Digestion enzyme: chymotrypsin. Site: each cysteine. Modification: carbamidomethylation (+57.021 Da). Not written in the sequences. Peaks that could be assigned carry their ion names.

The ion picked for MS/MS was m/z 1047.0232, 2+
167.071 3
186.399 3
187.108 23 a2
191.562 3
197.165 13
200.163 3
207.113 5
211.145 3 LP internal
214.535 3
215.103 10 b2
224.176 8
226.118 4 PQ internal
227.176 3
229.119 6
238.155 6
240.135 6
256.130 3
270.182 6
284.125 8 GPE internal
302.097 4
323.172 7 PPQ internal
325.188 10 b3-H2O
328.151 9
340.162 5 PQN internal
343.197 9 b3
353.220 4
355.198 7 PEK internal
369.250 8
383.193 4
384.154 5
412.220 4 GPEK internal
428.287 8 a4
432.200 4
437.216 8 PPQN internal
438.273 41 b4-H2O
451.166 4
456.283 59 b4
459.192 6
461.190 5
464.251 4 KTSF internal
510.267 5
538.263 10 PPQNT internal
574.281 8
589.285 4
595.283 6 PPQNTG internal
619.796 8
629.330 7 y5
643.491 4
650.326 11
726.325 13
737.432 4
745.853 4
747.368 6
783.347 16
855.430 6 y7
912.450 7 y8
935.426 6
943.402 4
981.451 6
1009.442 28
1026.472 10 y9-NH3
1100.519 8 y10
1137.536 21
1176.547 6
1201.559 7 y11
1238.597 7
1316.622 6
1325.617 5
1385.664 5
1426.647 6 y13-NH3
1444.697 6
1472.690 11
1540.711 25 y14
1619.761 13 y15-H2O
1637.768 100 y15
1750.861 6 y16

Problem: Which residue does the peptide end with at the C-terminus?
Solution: That is phenylalanine (F).

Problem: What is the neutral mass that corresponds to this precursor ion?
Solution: 2092.032 Da = 2 × (m/z − 1.00728).

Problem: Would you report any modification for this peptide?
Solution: Modifications to report: none.

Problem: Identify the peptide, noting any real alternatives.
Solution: DVKLPPQNTGMGPEKTSFF 99%

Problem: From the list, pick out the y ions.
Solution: y5, y7, y8, y10, y11, y14, y15 and y16.

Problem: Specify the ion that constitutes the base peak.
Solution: What appears at m/z 1637.768 is y15, namely the last 15 residues (PPQNTGMGPEKTSFF), charge 1+.

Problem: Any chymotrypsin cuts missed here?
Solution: 1 found, after F18.